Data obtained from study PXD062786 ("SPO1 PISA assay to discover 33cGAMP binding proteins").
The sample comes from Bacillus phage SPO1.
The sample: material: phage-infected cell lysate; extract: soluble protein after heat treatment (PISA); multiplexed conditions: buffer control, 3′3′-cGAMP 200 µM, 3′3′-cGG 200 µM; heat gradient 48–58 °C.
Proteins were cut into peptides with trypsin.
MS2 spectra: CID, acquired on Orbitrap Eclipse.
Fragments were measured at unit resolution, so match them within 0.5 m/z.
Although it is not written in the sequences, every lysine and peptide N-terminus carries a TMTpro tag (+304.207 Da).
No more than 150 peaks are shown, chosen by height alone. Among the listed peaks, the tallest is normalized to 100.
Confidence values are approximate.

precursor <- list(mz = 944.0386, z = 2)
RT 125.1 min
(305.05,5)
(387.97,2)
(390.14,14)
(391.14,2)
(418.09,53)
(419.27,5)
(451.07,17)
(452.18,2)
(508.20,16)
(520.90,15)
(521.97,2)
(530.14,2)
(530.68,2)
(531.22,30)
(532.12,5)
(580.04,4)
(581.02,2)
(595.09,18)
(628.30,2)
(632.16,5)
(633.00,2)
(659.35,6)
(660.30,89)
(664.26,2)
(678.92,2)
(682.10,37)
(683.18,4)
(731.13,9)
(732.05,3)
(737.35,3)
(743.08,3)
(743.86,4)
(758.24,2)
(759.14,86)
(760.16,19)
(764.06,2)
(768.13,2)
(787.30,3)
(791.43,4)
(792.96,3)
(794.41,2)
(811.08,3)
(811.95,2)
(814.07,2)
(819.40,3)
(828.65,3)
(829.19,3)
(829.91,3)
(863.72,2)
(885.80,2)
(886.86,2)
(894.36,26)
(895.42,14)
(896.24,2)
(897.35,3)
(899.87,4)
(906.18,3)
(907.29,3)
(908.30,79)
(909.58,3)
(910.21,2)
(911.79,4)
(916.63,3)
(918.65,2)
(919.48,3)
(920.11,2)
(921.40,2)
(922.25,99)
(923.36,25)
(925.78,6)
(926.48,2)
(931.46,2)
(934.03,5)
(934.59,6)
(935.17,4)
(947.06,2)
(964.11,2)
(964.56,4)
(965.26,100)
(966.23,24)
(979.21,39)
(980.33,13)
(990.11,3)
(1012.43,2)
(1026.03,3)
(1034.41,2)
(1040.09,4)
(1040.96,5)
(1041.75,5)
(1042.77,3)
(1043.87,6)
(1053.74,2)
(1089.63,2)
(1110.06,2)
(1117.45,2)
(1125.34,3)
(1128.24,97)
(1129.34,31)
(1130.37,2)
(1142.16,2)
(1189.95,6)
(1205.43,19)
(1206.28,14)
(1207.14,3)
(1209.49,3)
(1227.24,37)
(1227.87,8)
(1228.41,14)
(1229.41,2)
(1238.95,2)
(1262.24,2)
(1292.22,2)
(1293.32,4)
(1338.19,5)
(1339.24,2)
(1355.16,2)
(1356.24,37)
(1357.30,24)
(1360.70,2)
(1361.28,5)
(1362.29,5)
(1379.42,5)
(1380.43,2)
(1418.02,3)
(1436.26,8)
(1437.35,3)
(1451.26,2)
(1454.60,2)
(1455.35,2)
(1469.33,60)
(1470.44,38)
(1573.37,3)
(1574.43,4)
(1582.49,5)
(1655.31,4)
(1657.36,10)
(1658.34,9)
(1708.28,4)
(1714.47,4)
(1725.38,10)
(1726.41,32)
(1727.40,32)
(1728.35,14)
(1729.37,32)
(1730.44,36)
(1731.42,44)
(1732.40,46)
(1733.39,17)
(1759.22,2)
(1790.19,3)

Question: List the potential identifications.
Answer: IIEVYGPESSGK
Confidence in the match: almost certain, 99%

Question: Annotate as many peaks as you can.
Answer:
y1	451.07
y2	508.20
y3	595.09
y4	682.10
y5	811.08
y6	908.30
y7	965.26
y8	1128.24
y9	1227.24
y10	1356.24
y11	1469.33
b1	418.09
b2	531.22
b3	660.30
b4	759.14
b5	922.25
b6	979.21
b8	1205.43
b10	1379.42
a1	390.14
a3	632.16
a4	731.13
a5	894.36
b1 iso1	419.27
y1 iso1	452.18
b2 iso1	532.12
y4 iso1	683.18
b4 iso1	760.16
y5 iso1	811.95
b5 iso1	923.36
y7 iso1	966.23
b6 iso1	980.33
y8 iso1	1129.34
b8 iso1	1206.28
y10 iso1	1357.30
b10 iso1	1380.43
y11 iso1	1470.44

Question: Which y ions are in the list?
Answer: y1, y2, y3, y4, y5, y6, y7, y8, y9, y10 and y11.

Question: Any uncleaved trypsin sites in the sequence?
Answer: Zero missed sites.

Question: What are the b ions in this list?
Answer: b1, b2, b3, b4, b5, b6, b8 and b10.

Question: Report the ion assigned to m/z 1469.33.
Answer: The annotation at m/z 1469.33 is y11, which stands for the last 11 residues (IEVYGPESSGK), charge 1+.